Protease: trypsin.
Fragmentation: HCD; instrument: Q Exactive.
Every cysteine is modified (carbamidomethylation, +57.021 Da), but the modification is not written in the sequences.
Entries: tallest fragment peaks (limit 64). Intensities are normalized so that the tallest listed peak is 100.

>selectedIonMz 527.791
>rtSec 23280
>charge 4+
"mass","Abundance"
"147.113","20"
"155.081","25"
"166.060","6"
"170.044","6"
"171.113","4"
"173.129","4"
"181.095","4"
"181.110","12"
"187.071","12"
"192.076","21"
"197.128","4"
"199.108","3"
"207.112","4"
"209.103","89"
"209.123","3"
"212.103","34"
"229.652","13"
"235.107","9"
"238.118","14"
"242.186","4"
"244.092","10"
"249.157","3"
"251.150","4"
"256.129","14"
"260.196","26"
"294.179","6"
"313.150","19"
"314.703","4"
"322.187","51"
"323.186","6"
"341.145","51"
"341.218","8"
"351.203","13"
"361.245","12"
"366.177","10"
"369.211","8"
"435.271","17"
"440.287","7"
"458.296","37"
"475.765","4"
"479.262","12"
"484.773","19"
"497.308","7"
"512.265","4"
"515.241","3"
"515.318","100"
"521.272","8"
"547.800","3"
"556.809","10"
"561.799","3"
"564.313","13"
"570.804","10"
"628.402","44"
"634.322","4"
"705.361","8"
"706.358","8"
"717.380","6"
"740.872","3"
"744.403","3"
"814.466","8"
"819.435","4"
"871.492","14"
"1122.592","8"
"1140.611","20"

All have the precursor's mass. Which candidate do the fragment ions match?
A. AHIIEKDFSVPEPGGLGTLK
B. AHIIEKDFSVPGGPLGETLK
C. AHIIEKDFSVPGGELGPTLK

AHIIEKDFSVPGGELGPTLK (C). Match counts for b and y ions: 12 for A, 13 for B and 19 for C.

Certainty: high
Fragment matches: 147.113 is y1; 155.081 is internal-PG; 171.113 is internal-LG; 181.110 is a2; 187.071 is internal-GE; 197.128 is internal-VP; 199.108 is internal-PT; 207.112 is internal-FS-CO; 209.103 is b2; 212.103 is internal-PGG; 229.652 is y4^2; 235.107 is internal-FS; 238.118 is internal-GPT-H2O; 242.186 is y2-H2O; 244.092 is internal-GGE; 249.157 is y5-H2O^2; 251.150 is internal-HI; 256.129 is internal-GPT; 260.196 is y2; 314.703 is y6^2; 322.187 is b3; 341.145 is internal-PGGE; 361.245 is y3; 369.211 is internal-LGPT; 435.271 is b4; 440.287 is y4-H2O; 458.296 is y4; 475.765 is y10-H2O^2; 484.773 is y10^2; 497.308 is y5-H2O; 512.265 is b9-H2O^2; 515.318 is y5; 521.272 is b9^2; 561.799 is b10-H2O^2; 564.313 is b5; 570.804 is b10^2; 628.402 is y6; 740.872 is b14^2; 814.466 is y8; 871.492 is y9; 1122.592 is b10-H2O; 1140.611 is b10
Likely co-fragmented peptide: DIHLPSVLACDVIK [z=3] - 366.177 is b3; 479.262 is b4; 634.322 is y5; 705.361 is y6